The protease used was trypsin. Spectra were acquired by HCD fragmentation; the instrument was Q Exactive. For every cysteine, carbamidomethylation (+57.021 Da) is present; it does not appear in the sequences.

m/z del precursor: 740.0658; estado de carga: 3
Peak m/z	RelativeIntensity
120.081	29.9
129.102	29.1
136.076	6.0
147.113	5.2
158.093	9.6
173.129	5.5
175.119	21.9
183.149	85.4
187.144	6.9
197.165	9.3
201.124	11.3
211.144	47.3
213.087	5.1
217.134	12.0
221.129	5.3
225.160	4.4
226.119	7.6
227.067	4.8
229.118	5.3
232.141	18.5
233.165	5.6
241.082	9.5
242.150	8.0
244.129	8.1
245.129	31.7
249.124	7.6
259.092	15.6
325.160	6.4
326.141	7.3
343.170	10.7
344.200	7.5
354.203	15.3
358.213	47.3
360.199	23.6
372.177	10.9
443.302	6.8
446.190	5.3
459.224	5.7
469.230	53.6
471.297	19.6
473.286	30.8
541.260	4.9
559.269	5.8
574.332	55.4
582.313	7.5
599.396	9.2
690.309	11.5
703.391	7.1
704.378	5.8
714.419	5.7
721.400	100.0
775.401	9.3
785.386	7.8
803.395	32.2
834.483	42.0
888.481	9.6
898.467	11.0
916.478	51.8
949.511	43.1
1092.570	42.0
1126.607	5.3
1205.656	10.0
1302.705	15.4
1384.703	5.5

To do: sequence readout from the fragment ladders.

From precursor m/z 740.0658 and charge 3+, the neutral mass comes to 2217.176 Da.

With water plus a proton (19.018) as the starting point, the y ladder from the C-terminus reads:
y1 175.119: +156.101 = R
y2 232.141: +57.022 = G
y3 360.199: +128.058 = Q
y4 473.286: +113.087 = L/I
y5 574.332: +101.046 = T
y6 721.400: +147.068 = F
y7 834.483: +113.083 = L/I
y8 949.511: +115.028 = D
y9 1092.570: +143.059 = E(+14.02)
y10 1205.656: +113.086 = L/I
y11 1302.705: +97.049 = P
Going from the last y ion to the whole peptide (MH+): 915.48 = a stretch of undetermined residues

b series, reading in from the N-terminus, initial value a proton (1.007):
b 446.190: +445.183 = a stretch of undetermined residues
b 690.309: +244.119 = a mass that would fit F + P, or L/I + M
b 803.395: +113.086 = L/I
b 916.478: +113.083 = L/I
b 1126.607: +210.129 = a mass that would fit L/I + P
b 1384.703: +258.096 = a mass that would fit E + E

Together the steps give (445.183 Da)(244.119 Da)LLPLE[Methyl]DLFTLQGR, with each open stretch written as its mass. Leu and Ile weigh the same, so both are written L.

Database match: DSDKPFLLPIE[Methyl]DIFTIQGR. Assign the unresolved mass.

445.183 Da is DSDK, whose residues add up to 445.181.
244.119 Da is PF, whose residues add up to 244.121.
Total: 2217.168 Da calculated, 2217.176 Da from the precursor.

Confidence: strong, 90%
Marked peaks: 175.119 [y1], 232.141 [y2], 360.199 [y3], 473.286 [y4], 574.332 [y5], 721.400 [y6], 834.483 [y7], 949.511 [y8], 1092.570 [y9], 1205.656 [y10], 1302.705 [y11], 446.190 [b4], 690.309 [b6], 803.395 [b7], 916.478 [b8], 1126.607 [b10], 1384.703 [b12], 158.093 [y1-NH3], 343.170 [y3-NH3], 703.391 [y6-H2O], 704.378 [y6-NH3], 785.386 [b7-H2O], 898.467 [b8-H2O], 775.401 [a7], 888.481 [a8], 183.149 [internal LP-CO], 201.124 [internal DI-CO], 211.144 [internal LP], 217.134 [internal PF-CO], 221.129 [internal FT-CO], 229.118 [internal DI], 241.082 [internal E[Methyl]D-H2O], 242.150 [internal IQ], 244.129 [internal DK], 245.129 [internal PF], 249.124 [internal FT], 259.092 [internal E[Methyl]D], 354.203 [internal PIE[Methyl]], 358.213 [internal PFL], 372.177 [internal IE[Methyl]D], 469.230 [internal PIE[Methyl]D], 471.297 [internal PFLL], 582.313 [internal PIE[Methyl]DI], 120.081 [F immonium]